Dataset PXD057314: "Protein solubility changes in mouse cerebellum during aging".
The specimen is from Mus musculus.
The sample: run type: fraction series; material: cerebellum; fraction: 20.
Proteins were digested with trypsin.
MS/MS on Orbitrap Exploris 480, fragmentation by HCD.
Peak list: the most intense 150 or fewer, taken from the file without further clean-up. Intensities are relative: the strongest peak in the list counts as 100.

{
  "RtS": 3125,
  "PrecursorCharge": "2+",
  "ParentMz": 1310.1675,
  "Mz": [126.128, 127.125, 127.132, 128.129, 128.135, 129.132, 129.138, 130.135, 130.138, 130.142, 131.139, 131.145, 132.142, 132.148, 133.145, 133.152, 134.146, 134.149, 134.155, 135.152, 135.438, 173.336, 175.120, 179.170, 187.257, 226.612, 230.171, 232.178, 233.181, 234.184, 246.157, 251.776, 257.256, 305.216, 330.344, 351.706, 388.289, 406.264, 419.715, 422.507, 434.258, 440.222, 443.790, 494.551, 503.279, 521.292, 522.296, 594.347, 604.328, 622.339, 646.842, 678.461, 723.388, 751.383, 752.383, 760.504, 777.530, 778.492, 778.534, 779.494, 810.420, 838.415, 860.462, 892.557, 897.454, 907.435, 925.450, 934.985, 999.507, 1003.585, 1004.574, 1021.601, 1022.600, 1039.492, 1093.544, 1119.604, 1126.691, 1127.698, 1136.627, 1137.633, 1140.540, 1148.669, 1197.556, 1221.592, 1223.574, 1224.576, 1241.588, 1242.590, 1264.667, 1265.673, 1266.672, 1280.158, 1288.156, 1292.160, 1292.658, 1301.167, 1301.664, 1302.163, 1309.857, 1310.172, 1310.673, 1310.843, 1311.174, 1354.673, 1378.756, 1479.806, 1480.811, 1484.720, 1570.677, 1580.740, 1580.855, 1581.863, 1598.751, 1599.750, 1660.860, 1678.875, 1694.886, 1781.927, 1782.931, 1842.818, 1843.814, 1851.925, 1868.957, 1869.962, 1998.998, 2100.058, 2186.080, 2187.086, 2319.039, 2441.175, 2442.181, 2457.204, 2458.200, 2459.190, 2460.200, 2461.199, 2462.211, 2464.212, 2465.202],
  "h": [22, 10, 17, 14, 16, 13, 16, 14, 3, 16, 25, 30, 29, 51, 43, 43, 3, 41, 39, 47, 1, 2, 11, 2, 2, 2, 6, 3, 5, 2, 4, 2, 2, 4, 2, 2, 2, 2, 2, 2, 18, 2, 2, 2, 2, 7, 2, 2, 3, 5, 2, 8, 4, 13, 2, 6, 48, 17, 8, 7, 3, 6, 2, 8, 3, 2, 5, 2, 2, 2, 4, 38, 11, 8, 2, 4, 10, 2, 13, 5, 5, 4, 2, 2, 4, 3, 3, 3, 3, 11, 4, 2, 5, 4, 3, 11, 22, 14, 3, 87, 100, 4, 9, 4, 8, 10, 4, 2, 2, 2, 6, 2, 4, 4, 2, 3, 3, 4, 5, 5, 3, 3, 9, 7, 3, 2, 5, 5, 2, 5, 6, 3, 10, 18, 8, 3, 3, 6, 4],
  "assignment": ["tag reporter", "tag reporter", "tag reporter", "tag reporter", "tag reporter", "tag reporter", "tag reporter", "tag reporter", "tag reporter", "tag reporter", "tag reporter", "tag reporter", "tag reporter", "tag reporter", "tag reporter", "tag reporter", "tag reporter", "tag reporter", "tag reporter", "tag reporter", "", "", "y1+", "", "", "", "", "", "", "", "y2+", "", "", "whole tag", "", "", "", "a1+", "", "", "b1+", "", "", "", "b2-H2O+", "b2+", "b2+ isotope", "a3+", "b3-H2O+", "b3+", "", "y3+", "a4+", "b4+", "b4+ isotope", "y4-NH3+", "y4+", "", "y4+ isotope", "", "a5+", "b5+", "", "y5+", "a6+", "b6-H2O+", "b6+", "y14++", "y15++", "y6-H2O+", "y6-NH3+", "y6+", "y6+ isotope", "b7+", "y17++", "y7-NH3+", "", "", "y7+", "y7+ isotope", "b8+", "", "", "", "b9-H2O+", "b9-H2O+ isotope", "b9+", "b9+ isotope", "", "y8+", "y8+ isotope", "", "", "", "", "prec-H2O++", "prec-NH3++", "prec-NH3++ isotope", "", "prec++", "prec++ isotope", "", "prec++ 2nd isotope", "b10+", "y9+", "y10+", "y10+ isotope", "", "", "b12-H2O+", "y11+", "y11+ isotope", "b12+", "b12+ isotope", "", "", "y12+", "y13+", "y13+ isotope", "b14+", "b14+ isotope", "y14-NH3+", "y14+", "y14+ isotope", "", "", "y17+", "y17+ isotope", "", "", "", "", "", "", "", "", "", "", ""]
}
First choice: (+304.21)-ESTESSNTTIEDEDVK(+304.21)AR (99%)
Modified residues: a TMTpro tag on the N-terminus and a TMTpro tag on K16; Monoisotopic mass: 2618.3168 Da; Explained intensity: 85%; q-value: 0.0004; Precursor neutral mass: 2618.320 Da